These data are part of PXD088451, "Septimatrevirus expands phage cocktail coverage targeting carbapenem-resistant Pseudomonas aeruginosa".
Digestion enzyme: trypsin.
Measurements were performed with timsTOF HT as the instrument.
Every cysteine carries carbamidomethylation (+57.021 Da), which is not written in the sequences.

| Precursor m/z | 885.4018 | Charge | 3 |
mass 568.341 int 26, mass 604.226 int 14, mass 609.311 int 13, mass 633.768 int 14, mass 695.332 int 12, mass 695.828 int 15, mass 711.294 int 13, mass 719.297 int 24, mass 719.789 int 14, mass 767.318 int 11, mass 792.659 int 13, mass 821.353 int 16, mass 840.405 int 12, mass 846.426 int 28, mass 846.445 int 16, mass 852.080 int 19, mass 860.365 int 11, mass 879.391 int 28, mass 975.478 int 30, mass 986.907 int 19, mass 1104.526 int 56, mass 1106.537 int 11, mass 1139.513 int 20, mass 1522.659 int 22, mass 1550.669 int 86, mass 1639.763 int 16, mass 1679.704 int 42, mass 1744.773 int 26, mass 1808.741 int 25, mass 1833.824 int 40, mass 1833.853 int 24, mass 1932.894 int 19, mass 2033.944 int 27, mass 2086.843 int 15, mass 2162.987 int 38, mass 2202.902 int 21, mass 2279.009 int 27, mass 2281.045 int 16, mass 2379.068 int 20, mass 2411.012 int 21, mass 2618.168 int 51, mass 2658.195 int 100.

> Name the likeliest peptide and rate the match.
SSTTDETVGHSYDGIEEYDNPLPK - near certain

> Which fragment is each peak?
- 568.34: y5
- 609.31: y10^2+
- 695.33: y12^2+
- 695.83: y12^2+ isotope
- 719.30: b14^2+
- 821.35: b8
- 846.45: y7
- 860.37: b9-H2O
- 879.39: p-H2O^3+
- 975.48: y8
- 1104.53: y9
- 1139.51: y20^2+
- 1522.66: a15
- 1550.67: b15
- 1639.76: y14
- 1679.70: b16
- 1808.74: b17
- 1833.82: y16
- 1932.89: y17
- 2033.94: y18
- 2086.84: b19
- 2162.99: y19
- 2379.07: y21
- 2411.01: b22

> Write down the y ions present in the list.
y5, y7, y8, y9, y10, y12, y14, y16, y17, y18, y19, y20 and y21.